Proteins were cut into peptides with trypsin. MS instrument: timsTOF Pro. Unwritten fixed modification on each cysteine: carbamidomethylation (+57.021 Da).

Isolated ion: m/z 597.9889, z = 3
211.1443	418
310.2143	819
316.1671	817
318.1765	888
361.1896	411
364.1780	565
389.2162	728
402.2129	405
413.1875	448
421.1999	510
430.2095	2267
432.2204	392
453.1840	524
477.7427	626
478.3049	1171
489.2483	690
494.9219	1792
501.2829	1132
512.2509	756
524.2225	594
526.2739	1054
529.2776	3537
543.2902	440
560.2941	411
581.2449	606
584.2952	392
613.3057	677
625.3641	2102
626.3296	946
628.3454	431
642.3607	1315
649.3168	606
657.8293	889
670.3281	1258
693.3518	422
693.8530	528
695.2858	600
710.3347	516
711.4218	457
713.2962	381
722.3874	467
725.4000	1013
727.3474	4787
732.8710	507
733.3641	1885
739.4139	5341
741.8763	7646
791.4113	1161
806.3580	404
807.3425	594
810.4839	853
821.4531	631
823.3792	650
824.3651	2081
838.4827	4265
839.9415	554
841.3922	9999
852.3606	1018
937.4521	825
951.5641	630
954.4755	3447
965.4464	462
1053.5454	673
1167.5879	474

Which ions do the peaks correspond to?
841.39 y9, 741.88 y15^2, 739.41 b7, 727.35 y8, 838.48 b8, 529.28 internal PAFNV, 954.48 y10, 430.21 internal PAFN, 824.37 y9-NH3, 733.36 y15-NH3^2, 494.92 y15^3, 642.36 internal PAFNVI, 670.33 y7, 478.30 b5, 791.41 y16^2, 526.27 y5, 626.33 internal PVPAFN, 657.83 y13^2, 318.18 y3, 810.48 a8, 937.45 y10-NH3, 310.21 b3, 316.17 internal PAF, 389.22 y4, 613.31 y6, 1053.55 y11, 823.38 y9-H2O, 821.45 b8-NH3, 951.56 b9, 477.74 y10^2, 649.32 y13-NH3^2, 364.18 y8^2, 839.94 y17^2, 693.85 y14^2 iso1, 421.20 y9^2, 732.87 y15-H2O^2, 1167.59 y12, 722.39 b7-NH3, 711.42 a7, 693.35 y14^2, 211.14 b2, 361.19 internal FNV, 560.29 y17^3, 584.30 y12^2

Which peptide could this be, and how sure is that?
1. LPVPAFNVINGGSHAGNK 99%